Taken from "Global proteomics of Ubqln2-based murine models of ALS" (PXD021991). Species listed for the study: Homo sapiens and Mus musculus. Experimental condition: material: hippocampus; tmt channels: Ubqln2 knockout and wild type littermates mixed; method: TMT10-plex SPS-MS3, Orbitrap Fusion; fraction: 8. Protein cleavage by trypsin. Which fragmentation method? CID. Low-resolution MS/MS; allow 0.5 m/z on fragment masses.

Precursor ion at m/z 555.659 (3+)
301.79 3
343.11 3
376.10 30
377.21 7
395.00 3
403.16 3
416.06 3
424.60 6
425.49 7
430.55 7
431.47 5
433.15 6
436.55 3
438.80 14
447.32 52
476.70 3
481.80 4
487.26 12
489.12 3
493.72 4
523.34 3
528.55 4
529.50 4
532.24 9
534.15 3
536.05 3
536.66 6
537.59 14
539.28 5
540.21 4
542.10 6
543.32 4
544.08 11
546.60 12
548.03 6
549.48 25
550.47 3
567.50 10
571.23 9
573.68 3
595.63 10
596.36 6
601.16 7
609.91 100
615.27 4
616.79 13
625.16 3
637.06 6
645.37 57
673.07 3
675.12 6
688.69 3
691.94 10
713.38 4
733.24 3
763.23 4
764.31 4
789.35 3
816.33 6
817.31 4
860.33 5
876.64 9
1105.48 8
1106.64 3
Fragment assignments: 376.10 [y1] | 447.32 [y2] | 789.35 [y5] | 763.23 [b4] | 876.64 [b5] | 438.80 [b5^2] | 1105.48 [b7] | 609.91 [b8^2] | 645.37 [b9^2] | 544.08 [b7-18^2] | 487.26 [b6-18^2 or b6-17^2] | 549.48 [precursor-18^3] | 377.21 [y1+i] | 1106.64 [b7+i]
First choice: [TMT6plex]-YQELINDIAK[TMT6plex], probability 0.90; or [TMT6plex]-IGIFESPTGTGK[TMT6plex], probability 0.10
Another sequence also explains some of the peaks.
Calculated monoisotopic mass: 1663.9551 Da | Explained intensity: 55% | Stretches of unproven order: Y1-L4, N6-D7